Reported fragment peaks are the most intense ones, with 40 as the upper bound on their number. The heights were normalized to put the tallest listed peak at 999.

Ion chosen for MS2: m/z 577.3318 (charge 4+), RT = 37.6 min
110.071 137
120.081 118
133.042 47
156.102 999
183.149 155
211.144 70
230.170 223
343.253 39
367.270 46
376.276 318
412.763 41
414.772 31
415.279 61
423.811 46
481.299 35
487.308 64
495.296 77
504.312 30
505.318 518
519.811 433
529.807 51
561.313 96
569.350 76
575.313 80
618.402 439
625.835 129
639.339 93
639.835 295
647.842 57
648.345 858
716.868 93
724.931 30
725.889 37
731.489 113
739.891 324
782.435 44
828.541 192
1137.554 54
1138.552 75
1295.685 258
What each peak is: y1 +K[+229.1629] (376.276); y2 +E (505.318); y3 +L (618.402); y4 +L (731.489); y5 +P (828.541); y5^2+ (414.772); b1 +[+229.1629]-L (343.253); b3^2+ +K[+229.1629]E (415.279); b4^2+ +C[+57.0215] (495.296); b5^2+ +C[+57.0215] (575.313); b6^2+ +E (639.835); b7^2+ +K[+72.0211] (739.891); y2-H2O (487.308); immonium C(cam) (133.042); cleaved tag (230.170)
Peptide candidates:
* [+229.1629]-LK[+229.1629]EC[+57.0215]C[+57.0215]EK[+72.0211]PLLEK[+229.1629] [75%]
Measured neutral mass: 2305.298 Da

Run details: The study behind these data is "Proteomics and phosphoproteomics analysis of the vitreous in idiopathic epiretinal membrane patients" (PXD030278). The specimen is from Homo sapiens. Sample conditions: material: vitreous humor. Protein digestion was performed with trypsin. Precursors were fragmented using HCD; instrument: Orbitrap Exploris 480.